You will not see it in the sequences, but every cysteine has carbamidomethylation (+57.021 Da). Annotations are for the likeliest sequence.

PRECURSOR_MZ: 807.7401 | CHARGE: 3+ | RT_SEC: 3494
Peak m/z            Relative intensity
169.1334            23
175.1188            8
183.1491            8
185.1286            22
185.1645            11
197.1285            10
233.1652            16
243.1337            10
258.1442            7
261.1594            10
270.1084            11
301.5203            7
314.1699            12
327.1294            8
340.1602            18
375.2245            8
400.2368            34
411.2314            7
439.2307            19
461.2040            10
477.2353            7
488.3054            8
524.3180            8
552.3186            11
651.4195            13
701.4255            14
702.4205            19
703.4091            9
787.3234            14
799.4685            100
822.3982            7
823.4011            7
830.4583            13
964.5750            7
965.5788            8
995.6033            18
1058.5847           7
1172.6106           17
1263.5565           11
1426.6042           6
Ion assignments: 702.4205 is y7+ | 799.4685 is y8+ +P | 400.2368 is y8++ | 995.6033 is y10+ +PV | 261.1594 is b2+ +FL | 477.2353 is b4+ +TD | 822.3982 is b7+ +PTF | 1263.5565 is b12+ | 1426.6042 is b13+ +Y | 233.1652 is a2+ | 169.1334 is internal PV-CO | 197.1285 is internal PV | 270.1084 is internal DGP | 327.1294 is internal DGPG | 340.1602 is internal PGGQ | 439.2307 is internal PGGQV | 461.2040 is internal DPTF | 552.3186 is internal PGGQVL | 823.4011 is b7+ 13C
Assignment: FLTDPTFDGPGDYPVPGGQVLTK (prob. 90%)
Calculated monoisotopic mass: 2420.1900 Da | Error: +3.5 ppm | Share of listed intensity explained: 61% | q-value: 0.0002 | Stretches of unproven order: F1-L2, T3-D4, P5-F7, D8-D12, P14-V15, G17-K23
Likely interfering peptide: LALEAPLKQIAVNGGLEGGVIVEK [z=3] - 185.1286 is b2+ | 375.2245 is y3+ | 488.3054 is y4+ | 701.4255 is y7+ | 830.4583 is y8+

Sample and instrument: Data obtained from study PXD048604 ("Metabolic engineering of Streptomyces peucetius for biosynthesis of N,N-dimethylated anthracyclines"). The material is from Streptomyces peucetius subsp. caesius. The protease used was trypsin. MS/MS on Q Exactive HF, fragmentation by HCD.